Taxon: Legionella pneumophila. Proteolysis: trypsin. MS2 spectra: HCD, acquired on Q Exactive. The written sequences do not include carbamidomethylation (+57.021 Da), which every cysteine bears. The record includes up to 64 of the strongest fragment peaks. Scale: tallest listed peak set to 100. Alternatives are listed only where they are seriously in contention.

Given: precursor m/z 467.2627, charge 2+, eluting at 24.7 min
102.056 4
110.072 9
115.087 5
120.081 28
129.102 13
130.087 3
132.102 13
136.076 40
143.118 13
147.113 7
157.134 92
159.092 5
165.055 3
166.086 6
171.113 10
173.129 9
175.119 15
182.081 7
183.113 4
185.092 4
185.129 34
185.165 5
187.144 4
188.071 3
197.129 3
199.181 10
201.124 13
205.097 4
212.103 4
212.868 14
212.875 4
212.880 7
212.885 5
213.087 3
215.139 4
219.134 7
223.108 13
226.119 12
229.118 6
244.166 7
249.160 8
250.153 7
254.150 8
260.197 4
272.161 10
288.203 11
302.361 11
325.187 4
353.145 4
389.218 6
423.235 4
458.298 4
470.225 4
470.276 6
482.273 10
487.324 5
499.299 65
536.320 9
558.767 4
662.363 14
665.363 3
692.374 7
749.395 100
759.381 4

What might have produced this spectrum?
{"ALSYPNLR": 0.98}

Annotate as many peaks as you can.
175.119 is y1, 288.203 is y2, 499.299 is y4, 250.153 is y4++, 662.363 is y5, 749.395 is y6, 185.129 is b2, 272.161 is b3, 482.273 is y4-NH3, 254.150 is b3-H2O, 157.134 is a2, 244.166 is a3, 173.129 is int(LS-CO), 183.113 is int(LS-H2O), 201.124 is int(LS), 212.103 is int(PN), 325.187 is int(PNL), 136.076 is Imm-Y

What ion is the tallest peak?
m/z: 749.395 | Ion: y6 | Description: the last 6 residues (SYPNLR), charge 1+

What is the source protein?
Dot/Icm T4SS effector (NCTC12000_00103, A0A378K0B3), residues 504 to 511 (other genes whose proteins hold it: 1).

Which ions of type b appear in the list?
b2 and b3.

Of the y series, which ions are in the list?
y1, y2, y4, y5 and y6.